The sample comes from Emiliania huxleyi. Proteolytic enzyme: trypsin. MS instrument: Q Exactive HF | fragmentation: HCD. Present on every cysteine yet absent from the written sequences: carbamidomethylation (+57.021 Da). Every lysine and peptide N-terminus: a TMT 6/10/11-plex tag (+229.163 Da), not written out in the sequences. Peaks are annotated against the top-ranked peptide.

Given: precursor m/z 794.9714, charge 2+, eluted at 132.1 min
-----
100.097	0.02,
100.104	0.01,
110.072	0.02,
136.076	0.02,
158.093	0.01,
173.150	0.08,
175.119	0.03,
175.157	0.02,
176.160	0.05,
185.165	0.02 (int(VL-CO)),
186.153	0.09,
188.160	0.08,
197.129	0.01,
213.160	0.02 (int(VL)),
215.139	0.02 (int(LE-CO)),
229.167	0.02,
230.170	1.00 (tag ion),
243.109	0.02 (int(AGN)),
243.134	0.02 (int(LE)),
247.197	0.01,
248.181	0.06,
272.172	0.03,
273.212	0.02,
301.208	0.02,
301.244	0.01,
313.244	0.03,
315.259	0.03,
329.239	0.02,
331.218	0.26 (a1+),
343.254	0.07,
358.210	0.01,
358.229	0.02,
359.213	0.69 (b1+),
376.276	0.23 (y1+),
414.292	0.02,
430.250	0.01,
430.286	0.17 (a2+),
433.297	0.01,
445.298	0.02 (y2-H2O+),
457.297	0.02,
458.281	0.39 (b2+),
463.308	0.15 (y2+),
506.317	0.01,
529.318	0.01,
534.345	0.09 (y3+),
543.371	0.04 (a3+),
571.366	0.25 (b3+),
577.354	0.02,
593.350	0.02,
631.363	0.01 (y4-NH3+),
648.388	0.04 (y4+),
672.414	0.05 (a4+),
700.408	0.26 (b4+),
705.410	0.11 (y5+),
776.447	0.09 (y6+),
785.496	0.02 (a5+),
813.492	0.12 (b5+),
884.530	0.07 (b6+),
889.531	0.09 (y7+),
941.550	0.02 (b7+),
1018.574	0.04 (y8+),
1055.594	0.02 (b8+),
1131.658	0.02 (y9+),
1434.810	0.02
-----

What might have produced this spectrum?
1. EVLELAGNASK | 99%